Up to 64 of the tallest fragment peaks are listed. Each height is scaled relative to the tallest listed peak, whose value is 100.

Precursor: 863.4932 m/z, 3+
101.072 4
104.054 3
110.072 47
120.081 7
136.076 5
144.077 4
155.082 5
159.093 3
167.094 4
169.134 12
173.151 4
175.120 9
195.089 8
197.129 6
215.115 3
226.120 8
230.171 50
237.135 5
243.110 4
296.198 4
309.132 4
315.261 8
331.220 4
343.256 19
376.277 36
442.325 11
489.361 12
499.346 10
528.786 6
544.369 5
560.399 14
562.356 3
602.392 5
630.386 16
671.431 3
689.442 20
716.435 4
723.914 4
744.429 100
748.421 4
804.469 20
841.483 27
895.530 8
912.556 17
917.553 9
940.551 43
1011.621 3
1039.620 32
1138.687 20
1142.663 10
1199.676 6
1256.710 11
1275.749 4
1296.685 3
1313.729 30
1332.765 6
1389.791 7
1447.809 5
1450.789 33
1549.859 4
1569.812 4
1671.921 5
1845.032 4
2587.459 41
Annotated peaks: y1 +K[TMT6plex] 376.28, y2 +L 489.36, y3 +A 560.40, y4 +E 689.44, y5 +D 804.47, y6 +I 917.55, y8 +PQ 1142.66, y9 +G 1199.68, y10 +G 1256.71, y11 +G 1313.73, y12 +H 1450.79, y13 +V 1549.86, b1 +[TMT6plex]-L 343.26, b2 +V 442.33, b3 +G 499.35, b4 +M 630.39, b5 +N 744.43, b6 +P 841.48, b7 +V 940.55, b8 +V 1039.62, b9 +V 1138.69, b10 +H 1275.75, b11 +G 1332.77, b12 +G 1389.79, b13++ +G 723.91, b15 +PQ 1671.92, y4-H2O 671.43, a1 315.26, a4 602.39, a5 716.44, a7 912.56, a8 1011.62, int GP 155.08, int HG-CO 167.09, int PV-CO 169.13, int HG 195.09, int PV 197.13, int PQ 226.12, int VH 237.14, int PVV 296.20, int HGGG 309.13, Q immonium 101.07, M immonium 104.05, H immonium 110.07, cleaved tag 230.17
Top hit: [TMT6plex]-LVGMNPVVVHGGGPQIDEALK[TMT6plex] 99%
Mods: a TMT 6/10/11-plex tag on the N-terminus and a TMT 6/10/11-plex tag on K21; Calculated monoisotopic mass: 2587.4562 Da; Precursor error: +0.6 ppm; Share of listed intensity explained: 85%; Bond coverage: 19 of 20; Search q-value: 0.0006; Species: Cupriavidus necator; Order not shown by the fragments: P14-Q15

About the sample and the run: The sample was taken from Cupriavidus necator H16. Sample conditions: strain: H16; material: cells. The digesting enzyme was trypsin. Run on Q Exactive. Peaks come from MaxQuant's processed lists, in which most multiply charged fragments are given as 1+.